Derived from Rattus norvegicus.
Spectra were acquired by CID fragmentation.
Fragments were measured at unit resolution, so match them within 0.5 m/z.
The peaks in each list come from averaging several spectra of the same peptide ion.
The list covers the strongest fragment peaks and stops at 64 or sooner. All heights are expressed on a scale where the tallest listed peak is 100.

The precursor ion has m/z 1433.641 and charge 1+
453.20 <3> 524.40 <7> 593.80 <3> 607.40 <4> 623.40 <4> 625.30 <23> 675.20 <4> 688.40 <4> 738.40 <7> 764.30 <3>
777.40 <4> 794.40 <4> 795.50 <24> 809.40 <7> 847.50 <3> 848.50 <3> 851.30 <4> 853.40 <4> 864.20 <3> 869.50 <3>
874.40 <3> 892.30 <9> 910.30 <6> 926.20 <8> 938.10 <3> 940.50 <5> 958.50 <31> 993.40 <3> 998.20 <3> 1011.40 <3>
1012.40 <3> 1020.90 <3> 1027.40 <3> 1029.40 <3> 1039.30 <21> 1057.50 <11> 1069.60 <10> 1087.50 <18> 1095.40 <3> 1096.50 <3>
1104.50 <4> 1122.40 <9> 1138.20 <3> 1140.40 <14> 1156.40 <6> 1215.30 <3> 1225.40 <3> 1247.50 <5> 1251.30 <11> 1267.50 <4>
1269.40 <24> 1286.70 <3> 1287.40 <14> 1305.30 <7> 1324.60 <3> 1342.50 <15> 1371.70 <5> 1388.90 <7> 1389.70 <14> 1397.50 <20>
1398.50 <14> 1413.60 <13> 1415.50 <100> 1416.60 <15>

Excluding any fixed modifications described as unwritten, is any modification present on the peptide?
Yes. Reportable: carbamidomethylation on C2.

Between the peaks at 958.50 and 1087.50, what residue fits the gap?
The difference is 129.00, which corresponds to glutamate (E), residue mass 129.04.

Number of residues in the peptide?
Number of residues: 11.

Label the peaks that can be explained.
625.30 = y5 | 795.50 = y7 | 892.30 = b7-H2O | 958.50 = y8 | 1057.50 = b8 | 1069.60 = y9-H2O | 1087.50 = y9 | 1140.40 = b9-H2O | 1415.50 = p-H2O

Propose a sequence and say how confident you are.
1. WC(+57.02)EYGLTFTEK	high, 99%